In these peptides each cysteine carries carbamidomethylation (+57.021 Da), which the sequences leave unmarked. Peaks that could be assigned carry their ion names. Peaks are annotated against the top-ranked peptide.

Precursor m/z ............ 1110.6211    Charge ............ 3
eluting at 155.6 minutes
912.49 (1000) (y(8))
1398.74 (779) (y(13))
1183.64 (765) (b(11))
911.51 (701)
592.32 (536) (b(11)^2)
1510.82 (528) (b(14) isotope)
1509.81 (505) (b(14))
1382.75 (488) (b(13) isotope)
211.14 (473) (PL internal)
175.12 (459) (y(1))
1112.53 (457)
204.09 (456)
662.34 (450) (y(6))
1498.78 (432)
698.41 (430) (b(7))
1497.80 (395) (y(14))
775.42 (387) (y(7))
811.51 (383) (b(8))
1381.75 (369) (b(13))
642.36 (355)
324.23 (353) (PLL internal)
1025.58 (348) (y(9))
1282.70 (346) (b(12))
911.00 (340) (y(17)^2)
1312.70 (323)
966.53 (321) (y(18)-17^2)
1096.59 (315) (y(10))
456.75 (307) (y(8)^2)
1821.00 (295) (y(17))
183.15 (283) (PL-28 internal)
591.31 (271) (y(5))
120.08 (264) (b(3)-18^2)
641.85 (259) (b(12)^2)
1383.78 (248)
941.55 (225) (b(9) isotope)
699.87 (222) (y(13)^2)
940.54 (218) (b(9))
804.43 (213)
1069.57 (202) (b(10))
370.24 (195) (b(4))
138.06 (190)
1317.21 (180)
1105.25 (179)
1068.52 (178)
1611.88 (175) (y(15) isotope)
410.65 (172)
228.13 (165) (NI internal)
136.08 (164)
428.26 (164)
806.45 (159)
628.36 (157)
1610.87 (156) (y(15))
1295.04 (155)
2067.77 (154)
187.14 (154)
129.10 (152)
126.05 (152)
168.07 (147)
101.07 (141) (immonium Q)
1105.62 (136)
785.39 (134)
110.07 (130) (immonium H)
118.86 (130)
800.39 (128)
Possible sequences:
- KGAITNILEENVVQPLLVSQSAIHLASETVR 0.99
Chemical formula: C146H249N41O47
Theoretical neutral mass: 3328.8355 Da
Precursor error: +1.8 ppm
Source protein: T-complex protein 1 subunit delta (DPMN_101754, A0A9D4LKH8)
Neutral mass: 3328.841 Da

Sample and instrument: The sample is from Dreissena rostriformis bugensis. Experimental condition: material: digestive gland. For digestion, trypsin was used. Which instrument? Q Exactive HF-X.